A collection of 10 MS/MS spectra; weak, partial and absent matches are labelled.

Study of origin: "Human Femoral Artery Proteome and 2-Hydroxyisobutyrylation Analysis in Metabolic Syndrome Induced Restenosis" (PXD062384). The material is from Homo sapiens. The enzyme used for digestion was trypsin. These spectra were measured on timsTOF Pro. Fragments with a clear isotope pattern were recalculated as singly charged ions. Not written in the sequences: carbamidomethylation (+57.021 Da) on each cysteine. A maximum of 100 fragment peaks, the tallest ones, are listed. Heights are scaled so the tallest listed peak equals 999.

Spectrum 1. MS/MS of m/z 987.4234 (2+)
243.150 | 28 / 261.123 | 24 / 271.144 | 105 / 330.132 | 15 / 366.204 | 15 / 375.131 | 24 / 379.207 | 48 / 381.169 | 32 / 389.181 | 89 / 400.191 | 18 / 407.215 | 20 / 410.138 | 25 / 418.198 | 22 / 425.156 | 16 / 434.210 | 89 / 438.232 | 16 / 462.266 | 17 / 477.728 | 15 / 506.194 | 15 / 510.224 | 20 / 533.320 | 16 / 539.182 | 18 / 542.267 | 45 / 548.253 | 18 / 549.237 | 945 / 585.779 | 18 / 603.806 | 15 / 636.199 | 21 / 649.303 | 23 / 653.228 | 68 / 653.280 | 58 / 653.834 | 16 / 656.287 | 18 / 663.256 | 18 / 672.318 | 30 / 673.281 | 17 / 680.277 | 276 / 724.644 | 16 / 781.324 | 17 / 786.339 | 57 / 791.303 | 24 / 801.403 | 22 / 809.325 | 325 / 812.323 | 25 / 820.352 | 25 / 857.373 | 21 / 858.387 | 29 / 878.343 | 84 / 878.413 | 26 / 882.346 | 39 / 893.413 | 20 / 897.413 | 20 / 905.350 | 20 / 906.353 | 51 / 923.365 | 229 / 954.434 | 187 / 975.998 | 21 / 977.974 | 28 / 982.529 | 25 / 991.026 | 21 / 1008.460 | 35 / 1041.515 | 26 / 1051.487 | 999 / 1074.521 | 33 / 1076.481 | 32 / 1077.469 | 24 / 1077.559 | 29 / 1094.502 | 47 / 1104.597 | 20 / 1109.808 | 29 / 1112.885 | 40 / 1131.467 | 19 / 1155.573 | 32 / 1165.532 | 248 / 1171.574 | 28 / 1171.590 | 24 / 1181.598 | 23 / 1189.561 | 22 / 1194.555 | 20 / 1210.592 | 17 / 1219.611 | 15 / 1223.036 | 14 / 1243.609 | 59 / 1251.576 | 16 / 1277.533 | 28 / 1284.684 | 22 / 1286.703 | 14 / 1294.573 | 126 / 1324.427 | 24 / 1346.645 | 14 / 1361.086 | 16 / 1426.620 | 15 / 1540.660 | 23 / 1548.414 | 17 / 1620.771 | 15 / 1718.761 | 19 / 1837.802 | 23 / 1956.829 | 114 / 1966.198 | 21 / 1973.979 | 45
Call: [Delta:H(2)C(2)]-MLYDMENPPADEYFGR - good
PTMs: an acetaldehyde adduct on the N-terminus
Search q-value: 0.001
Source protein: Lipoma-preferred partner (LPP, Q93052)
Taxon: Homo sapiens
Order not fixed by the main ion series: M1-L2, D11-E12, F14-R16
Interpreted peaks:
* 1051.49 = y9
* 549.24 = b4
* 809.33 = b6
* 680.28 = b5
* 1165.53 = y10
* 923.37 = b7
* 954.43 = y8
* 1294.57 = y11
* 271.14 = b2
* 434.21 = b3
* 786.34 = y6
* 906.35 = b7-17
* 379.21 = y3
* 542.27 = y4
* 1277.53 = y11-17
* 243.15 = a2
* 410.14 = int YDM
* 791.30 = b6-18
* 375.13 = int MEN
* 1540.66 = y13
* 857.37 = y7
* 905.35 = b7-18
* 539.18 = int YDME
* 781.32 = a6
* 673.28 = int PPADEY
* 477.73 = y8(2+)

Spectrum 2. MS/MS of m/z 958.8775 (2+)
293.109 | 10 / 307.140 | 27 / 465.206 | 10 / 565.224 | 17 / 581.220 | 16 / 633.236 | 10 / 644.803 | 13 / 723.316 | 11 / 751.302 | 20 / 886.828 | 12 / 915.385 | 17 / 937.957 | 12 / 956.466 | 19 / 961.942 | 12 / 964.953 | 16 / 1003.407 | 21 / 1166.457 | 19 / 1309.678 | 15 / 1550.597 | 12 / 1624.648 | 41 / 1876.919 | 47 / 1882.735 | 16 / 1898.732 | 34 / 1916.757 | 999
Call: YEGQSWHDYCFHCK - good
PTMs: only the fixed ones
Molecular formula: C85H109N23O25S2
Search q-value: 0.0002
Order not fixed by the main ion series: Y1-E2, G3-S5, H7-D8, C10-H12, C13-K14
Interpreted peaks:
* 1916.76 = prec
* 1624.65 = y12
* 307.14 = y2
* 1003.41 = b8
* 751.30 = b6
* 1166.46 = b9
* 565.22 = b5
* 1550.60 = y11-17
* 293.11 = b2

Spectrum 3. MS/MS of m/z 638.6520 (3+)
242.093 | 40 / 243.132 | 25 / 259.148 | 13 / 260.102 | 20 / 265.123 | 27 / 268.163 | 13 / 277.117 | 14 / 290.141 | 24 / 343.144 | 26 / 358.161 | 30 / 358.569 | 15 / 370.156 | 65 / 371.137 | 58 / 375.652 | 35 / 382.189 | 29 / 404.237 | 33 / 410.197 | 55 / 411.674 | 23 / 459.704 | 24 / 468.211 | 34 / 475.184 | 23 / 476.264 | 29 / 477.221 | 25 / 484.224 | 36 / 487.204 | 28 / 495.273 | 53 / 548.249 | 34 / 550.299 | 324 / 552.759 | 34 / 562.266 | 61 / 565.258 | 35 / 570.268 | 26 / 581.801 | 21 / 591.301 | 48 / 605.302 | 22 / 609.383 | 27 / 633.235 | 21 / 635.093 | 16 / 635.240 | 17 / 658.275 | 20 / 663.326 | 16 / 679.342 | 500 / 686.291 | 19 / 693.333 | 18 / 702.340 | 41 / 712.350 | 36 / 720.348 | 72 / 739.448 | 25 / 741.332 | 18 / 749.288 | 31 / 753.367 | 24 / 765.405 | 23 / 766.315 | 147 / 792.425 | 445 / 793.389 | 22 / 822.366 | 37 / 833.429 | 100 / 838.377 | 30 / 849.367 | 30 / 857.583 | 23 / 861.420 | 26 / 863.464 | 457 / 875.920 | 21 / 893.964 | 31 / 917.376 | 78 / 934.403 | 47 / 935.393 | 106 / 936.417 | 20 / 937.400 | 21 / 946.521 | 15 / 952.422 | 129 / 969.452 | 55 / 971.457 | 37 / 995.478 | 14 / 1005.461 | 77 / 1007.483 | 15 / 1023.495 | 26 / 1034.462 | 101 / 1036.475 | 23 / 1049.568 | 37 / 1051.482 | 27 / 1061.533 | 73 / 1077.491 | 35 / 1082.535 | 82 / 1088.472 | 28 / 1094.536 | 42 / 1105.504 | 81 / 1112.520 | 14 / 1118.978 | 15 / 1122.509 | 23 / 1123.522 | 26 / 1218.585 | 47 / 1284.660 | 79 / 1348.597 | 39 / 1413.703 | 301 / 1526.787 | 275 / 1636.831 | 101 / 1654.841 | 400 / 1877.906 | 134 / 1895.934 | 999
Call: QMQLENVSVALEFLDR with a sodium ion in place of a proton (+21.982 Da); the site is not settled - good
Interpreted peaks:
* 679.34 = y5
* 863.46 = y7
* 792.43 = y6
* 1654.84 = y14
* 550.30 = y4
* 1413.70 = y12
* 1526.79 = y13
* 766.32 = b6
* 952.42 = b8
* 935.39 = b8-17
* 1636.83 = y14-18
* 1034.46 = b9-17
* 1105.50 = b10-17
* 370.16 = b3-18
* 371.14 = b3-17
* 934.40 = b8-18
* 1218.59 = b11-17
* 242.09 = b2-18
* 1049.57 = y9
* 484.22 = b4-17
* 749.29 = b6-17
* 1051.48 = b9
* 1023.50 = a9
* 243.13 = int LE
* 290.14 = y2
* 1122.51 = b10
* 260.10 = b2
* 635.24 = b5-17
* 277.12 = int EF

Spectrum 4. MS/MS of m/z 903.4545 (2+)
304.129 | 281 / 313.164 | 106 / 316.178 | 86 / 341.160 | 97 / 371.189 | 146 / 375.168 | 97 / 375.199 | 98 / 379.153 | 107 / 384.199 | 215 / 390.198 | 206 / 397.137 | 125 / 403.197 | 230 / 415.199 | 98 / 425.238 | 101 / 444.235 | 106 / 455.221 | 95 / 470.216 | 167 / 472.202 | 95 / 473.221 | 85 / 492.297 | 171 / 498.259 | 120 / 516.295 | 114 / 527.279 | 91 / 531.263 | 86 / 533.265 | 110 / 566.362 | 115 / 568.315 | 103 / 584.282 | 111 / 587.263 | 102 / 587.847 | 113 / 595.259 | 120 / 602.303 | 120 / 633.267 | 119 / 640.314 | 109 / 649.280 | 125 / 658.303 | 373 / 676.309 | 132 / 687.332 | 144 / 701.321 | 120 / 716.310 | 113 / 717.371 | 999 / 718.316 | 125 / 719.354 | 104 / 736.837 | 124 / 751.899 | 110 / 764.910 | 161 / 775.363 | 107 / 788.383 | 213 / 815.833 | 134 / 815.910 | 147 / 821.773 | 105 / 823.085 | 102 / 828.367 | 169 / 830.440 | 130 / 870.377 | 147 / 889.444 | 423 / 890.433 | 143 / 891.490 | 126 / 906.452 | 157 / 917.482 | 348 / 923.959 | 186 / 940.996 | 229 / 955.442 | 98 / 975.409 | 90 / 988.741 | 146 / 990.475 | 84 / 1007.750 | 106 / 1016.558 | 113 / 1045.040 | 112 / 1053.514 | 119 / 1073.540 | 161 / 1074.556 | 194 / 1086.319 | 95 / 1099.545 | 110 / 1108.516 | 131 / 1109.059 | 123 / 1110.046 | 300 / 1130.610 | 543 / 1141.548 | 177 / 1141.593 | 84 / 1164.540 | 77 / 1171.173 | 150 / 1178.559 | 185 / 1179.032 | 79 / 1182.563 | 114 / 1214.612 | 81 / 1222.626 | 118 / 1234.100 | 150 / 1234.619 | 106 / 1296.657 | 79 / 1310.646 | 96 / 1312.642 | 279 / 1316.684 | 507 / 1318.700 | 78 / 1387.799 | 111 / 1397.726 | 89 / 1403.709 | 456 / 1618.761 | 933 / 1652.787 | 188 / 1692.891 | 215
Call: TAMVSWGGVSIPNSPFR - firm
PTMs: none
Molecular formula: C81H124N22O23S
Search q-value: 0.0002
Source protein: Filamin-A (FLNA, P21333)
Taxon: Homo sapiens
Order not fixed by the main ion series: T1-M3, P12-R17
Interpreted peaks:
* 717.37 = y6
* 1130.61 = y11
* 1316.68 = y12
* 1403.71 = y13
* 658.30 = b6-18
* 917.48 = y8
* 304.13 = b3
* 403.20 = b4
* 676.31 = b6
* 830.44 = y7
* 602.30 = y5-18
* 1016.56 = y9
* 751.90 = y14(2+)

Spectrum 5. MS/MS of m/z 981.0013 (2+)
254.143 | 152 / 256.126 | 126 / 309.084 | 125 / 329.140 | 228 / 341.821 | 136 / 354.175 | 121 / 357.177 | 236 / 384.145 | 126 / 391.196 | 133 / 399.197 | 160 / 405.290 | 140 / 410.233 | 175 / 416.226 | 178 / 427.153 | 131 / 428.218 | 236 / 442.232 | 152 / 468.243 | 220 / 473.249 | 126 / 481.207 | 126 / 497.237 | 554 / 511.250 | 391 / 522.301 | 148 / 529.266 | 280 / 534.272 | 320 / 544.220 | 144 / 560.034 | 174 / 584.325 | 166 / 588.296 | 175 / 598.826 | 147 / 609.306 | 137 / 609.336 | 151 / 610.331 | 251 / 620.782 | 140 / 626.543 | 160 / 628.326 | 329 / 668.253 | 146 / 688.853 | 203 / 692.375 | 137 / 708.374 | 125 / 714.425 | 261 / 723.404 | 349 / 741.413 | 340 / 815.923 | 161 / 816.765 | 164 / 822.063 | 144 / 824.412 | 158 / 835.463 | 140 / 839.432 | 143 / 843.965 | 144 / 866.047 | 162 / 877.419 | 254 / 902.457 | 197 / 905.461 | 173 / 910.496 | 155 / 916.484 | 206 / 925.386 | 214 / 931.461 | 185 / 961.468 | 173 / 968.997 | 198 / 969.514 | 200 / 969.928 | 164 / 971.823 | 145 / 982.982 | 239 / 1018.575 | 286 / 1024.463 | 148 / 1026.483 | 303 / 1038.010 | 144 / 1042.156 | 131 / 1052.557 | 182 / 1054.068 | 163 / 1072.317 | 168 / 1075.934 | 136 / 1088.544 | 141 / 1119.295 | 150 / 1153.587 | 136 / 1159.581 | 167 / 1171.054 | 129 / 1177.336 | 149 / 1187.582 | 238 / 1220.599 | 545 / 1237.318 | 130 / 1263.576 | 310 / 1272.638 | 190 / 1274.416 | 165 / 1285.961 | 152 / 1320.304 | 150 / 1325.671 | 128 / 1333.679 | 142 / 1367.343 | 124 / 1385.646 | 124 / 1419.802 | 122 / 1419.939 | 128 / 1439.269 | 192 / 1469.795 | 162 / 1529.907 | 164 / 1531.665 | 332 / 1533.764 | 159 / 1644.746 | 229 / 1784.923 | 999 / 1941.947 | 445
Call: ISVNN[Deamidated]VLPVFDN[Deamidated]LMQQK - speculative or ISVN[Deamidated]NVLPVFDN[Deamidated]LMQQK - speculative
Interpreted peaks, taking the likeliest candidate:
* 1220.60 = y10
* 511.25 = b5-18
* 723.40 = b7-18
* 741.41 = b7
* 628.33 = b6
* 534.27 = y4
* 529.27 = b5
* 877.42 = y7
* 610.33 = b6-18
* 1024.46 = y8
* 1333.68 = y11
* 708.37 = y12-17(2+)

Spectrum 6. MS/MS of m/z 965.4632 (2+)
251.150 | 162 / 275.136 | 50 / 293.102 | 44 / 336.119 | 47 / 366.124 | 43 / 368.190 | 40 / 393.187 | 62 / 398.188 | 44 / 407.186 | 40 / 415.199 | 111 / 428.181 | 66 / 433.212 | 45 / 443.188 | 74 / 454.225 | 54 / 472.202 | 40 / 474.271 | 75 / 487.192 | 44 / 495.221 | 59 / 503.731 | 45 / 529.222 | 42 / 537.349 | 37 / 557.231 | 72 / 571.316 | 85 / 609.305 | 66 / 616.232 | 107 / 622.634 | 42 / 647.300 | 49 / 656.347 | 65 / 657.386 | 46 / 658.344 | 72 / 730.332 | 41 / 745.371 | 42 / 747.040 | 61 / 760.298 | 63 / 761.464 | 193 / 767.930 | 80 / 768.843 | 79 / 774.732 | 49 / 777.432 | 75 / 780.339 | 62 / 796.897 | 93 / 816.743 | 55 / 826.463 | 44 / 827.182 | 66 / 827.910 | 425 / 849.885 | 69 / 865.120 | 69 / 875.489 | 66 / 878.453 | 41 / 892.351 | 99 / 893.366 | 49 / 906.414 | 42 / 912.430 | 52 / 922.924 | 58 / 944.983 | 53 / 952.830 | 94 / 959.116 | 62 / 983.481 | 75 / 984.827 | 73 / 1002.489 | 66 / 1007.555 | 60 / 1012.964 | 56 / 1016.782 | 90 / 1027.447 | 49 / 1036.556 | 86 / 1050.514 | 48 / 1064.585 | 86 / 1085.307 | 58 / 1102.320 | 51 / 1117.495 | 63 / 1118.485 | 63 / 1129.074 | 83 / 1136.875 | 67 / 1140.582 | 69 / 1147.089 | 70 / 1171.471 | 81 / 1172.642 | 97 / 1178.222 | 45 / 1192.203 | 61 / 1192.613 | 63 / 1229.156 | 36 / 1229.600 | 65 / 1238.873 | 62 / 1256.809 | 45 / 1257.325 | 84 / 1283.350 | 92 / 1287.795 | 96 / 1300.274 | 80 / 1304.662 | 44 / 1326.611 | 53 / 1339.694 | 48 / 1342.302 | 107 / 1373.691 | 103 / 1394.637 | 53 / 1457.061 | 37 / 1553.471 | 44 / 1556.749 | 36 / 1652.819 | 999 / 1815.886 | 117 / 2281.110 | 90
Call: NYPN[Deamidated]TFWMNPQYLIK - tentative
Interpreted peaks:
* 1652.82 = y13
* 761.46 = y6
* 1815.89 = y14
* 875.49 = y7
* 1192.61 = y9
* 1339.69 = y10

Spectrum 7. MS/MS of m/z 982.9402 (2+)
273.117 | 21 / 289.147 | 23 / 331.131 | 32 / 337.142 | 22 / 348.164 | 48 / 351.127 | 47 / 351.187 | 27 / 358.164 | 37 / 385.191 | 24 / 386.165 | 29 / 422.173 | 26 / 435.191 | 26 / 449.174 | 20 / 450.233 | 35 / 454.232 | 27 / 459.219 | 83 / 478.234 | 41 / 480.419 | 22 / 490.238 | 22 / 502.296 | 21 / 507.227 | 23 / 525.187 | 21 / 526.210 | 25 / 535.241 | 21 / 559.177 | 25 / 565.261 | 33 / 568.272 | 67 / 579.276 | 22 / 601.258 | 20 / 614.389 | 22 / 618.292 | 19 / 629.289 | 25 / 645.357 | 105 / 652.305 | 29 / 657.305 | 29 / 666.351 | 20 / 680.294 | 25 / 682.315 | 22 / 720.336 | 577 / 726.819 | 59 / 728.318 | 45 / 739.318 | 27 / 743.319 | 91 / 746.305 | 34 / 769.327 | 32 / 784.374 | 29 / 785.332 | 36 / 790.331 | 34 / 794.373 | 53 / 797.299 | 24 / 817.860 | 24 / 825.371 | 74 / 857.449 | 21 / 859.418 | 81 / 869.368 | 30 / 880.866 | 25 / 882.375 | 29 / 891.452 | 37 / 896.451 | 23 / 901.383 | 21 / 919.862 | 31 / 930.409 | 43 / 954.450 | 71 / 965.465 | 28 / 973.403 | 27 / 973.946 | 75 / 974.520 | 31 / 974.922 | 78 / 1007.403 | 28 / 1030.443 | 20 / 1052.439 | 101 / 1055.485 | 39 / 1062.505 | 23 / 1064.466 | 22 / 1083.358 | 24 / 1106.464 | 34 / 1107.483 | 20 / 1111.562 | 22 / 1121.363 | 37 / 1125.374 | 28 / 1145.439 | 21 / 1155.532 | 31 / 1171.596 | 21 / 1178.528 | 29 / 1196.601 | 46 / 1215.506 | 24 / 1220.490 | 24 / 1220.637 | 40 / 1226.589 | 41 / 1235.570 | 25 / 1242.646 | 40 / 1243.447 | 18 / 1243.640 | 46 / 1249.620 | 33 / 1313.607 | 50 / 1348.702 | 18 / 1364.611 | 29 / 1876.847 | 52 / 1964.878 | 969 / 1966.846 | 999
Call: LGSGYSSSATTQQENSYGK - fair
Interpreted peaks:
* 1964.88 = prec
* 973.95 = prec-18(2+)
* 825.37 = y7
* 568.27 = y5
* 1313.61 = y12
* 478.23 = b5
* 1226.59 = y11
* 565.26 = b6
* 1155.53 = y10
* 652.31 = b7
* 657.31 = y12(2+)
* 454.23 = y4
* 739.32 = b8
* 680.29 = y6-17

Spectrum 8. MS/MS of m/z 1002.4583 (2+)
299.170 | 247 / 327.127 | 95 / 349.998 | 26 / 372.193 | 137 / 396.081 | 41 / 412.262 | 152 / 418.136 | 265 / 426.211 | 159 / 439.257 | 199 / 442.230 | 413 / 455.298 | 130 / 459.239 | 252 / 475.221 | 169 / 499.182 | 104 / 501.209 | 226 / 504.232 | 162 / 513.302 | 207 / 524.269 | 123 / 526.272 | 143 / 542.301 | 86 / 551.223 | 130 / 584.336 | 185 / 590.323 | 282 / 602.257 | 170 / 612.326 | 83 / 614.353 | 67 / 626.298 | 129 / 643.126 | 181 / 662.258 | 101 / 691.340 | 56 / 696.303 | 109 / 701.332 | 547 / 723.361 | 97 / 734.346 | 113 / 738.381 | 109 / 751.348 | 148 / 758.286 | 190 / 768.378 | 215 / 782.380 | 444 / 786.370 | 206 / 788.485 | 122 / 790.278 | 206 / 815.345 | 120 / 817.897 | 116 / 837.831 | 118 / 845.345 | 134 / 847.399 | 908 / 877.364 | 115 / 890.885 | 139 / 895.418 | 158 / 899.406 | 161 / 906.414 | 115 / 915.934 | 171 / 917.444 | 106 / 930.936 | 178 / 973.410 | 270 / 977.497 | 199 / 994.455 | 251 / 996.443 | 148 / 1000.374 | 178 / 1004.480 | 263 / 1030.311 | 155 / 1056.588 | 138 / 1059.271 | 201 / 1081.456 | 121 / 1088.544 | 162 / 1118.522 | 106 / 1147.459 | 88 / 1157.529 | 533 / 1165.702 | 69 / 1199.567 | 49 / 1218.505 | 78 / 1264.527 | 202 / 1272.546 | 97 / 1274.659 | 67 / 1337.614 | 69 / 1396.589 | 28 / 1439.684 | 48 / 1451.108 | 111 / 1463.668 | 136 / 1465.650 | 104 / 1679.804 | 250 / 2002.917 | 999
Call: VAQLEAQCQEPCKDTVQ - fair
Interpreted peaks:
* 847.40 = y7
* 1157.53 = b10
* 590.32 = y5
* 299.17 = b3
* 1264.53 = y10
* 412.26 = b4
* 524.27 = b5-17
* 723.36 = b7-17
* 612.33 = b6
* 1396.59 = b12-18

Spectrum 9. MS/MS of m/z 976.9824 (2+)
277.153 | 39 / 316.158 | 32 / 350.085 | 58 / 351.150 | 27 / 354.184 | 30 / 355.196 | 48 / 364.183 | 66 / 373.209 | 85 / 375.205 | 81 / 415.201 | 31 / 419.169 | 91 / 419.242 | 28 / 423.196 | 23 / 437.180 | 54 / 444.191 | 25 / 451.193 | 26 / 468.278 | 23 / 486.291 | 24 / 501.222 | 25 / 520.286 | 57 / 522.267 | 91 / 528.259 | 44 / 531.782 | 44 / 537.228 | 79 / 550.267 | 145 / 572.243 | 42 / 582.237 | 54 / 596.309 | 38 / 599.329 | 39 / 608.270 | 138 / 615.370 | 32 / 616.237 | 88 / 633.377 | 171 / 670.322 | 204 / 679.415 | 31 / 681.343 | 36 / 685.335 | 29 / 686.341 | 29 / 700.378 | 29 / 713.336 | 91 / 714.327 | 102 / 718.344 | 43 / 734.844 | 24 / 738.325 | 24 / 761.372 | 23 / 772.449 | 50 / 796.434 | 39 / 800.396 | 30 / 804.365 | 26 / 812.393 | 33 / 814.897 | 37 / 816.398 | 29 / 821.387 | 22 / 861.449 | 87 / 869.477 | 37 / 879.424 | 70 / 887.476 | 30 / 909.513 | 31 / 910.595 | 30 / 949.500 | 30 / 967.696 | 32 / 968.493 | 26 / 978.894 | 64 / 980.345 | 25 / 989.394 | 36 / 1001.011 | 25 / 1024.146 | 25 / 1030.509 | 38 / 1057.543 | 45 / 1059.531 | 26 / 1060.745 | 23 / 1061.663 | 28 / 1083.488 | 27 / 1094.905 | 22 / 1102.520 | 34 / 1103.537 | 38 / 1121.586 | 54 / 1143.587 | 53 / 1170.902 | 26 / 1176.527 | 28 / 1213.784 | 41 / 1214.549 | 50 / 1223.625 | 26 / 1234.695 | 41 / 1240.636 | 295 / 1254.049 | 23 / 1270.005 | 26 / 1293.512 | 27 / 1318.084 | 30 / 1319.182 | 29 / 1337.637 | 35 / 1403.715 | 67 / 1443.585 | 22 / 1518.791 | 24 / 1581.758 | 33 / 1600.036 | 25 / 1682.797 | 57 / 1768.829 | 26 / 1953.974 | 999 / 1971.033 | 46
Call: WSYLYPLATHIPNSGSF - good
PTMs: none
Molecular formula: C94H129N21O25
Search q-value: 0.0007
Source protein: Sushi domain-containing protein 2 (SUSD2, Q9UGT4)
Taxon: Homo sapiens
Order not fixed by the main ion series: W1-Y3, A8-I11, P12-F17
Interpreted peaks:
* 1240.64 = y12
* 550.27 = b4
* 608.27 = y6
* 419.17 = b3-18
* 713.34 = b5
* 1403.72 = y13
* 437.18 = b3
* 1143.59 = y11
* 1030.51 = y10
* 685.34 = a5
* 1223.63 = y12-17

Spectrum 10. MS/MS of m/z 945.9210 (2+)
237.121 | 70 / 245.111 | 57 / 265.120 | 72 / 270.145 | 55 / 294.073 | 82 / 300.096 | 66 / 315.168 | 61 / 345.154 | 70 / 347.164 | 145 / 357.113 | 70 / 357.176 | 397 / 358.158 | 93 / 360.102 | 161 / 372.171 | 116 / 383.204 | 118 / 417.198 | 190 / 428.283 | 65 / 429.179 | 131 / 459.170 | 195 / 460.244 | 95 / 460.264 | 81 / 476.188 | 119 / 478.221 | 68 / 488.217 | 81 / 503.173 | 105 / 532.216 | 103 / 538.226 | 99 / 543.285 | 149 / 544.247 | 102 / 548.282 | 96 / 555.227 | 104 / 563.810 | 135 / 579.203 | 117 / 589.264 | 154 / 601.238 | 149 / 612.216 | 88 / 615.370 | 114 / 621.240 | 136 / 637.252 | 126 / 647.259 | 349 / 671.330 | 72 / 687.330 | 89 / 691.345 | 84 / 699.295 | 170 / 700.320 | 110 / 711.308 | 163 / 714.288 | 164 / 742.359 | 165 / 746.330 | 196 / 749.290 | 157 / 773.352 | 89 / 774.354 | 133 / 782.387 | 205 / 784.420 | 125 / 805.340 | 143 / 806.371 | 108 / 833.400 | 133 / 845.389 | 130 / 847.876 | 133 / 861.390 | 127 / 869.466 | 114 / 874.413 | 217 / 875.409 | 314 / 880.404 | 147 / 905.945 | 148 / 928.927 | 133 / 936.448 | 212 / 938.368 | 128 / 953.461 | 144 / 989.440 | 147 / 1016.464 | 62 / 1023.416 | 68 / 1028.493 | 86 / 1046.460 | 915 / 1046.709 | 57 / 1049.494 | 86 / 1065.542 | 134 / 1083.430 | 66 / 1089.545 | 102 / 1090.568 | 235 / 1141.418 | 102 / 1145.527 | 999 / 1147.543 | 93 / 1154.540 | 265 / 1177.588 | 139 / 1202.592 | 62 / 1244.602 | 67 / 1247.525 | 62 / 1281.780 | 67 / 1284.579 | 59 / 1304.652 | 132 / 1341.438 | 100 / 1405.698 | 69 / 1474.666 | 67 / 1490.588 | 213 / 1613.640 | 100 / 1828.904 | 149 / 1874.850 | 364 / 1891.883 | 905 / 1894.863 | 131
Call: SSLEDDVVGDTSGYYQR - firm
PTMs: none
Molecular formula: C79H119N21O33
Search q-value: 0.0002
Source protein: Annexin A5 (ANXA5, P08758)
Taxon: Homo sapiens
Order not fixed by the main ion series: S1-E4, S12-R17
Interpreted peaks:
* 1145.53 = y10
* 1046.46 = y9
* 647.26 = b6
* 874.41 = y7
* 746.33 = b7
* 417.20 = b4
* 989.44 = y8
* 845.39 = b8
* 532.22 = b5
* 773.35 = y6
* 1244.60 = y11
* 1474.67 = y13
* 270.15 = b3-18